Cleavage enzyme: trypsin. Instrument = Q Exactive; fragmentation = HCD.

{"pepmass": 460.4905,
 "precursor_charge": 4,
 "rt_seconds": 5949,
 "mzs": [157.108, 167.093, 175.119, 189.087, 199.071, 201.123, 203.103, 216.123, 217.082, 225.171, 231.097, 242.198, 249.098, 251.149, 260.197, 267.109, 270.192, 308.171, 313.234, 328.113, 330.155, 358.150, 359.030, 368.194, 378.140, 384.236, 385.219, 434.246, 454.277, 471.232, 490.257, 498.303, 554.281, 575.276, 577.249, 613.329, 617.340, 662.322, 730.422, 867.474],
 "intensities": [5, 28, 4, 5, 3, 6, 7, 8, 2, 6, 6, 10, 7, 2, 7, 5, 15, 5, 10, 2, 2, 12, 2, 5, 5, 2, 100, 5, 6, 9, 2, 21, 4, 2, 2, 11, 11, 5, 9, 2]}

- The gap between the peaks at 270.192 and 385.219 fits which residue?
  The peaks are 115.027 apart, matching aspartate (D) with residue mass 115.027.

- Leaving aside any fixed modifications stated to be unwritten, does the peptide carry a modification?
  Yes, namely carbamidomethylation on H12.

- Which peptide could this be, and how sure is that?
  RIDLDTEEHIYH[Carbamidomethyl]LK, 90%

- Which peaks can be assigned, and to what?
  m/z 385.22: b3
m/z 498.30: b4
m/z 270.19: b2
m/z 358.15: YH[Carbamidomethyl] internal
m/z 617.34: y4
m/z 613.33: b5
m/z 242.20: a2
m/z 730.42: y5
m/z 471.23: IYH[Carbamidomethyl] internal
m/z 249.10: EH-H2O internal
m/z 203.10: TE-CO internal
m/z 260.20: y2
m/z 454.28: y3
m/z 231.10: TE internal
m/z 662.32: y10-H2O++
m/z 368.19: b3-NH3
m/z 308.17: H[Carbamidomethyl]L internal
m/z 189.09: DT-CO internal
m/z 267.11: EH internal
m/z 434.25: y6++
m/z 554.28: y8-H2O++
m/z 199.07: DT-H2O internal
m/z 490.26: y7-NH3++
m/z 867.47: y6
m/z 251.15: HI internal
m/z 330.16: YH[Carbamidomethyl]-CO internal
m/z 217.08: DT internal

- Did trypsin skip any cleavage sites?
  n = 1; after R1.

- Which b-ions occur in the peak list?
  b2, b3, b4 and b5.

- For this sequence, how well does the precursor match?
  Taking 460.4903 as the calculated m/z, the error equals +0.3 ppm.

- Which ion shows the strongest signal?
  That's b3 at m/z 385.219, in other words the first 3 residues (RID), charge 1+.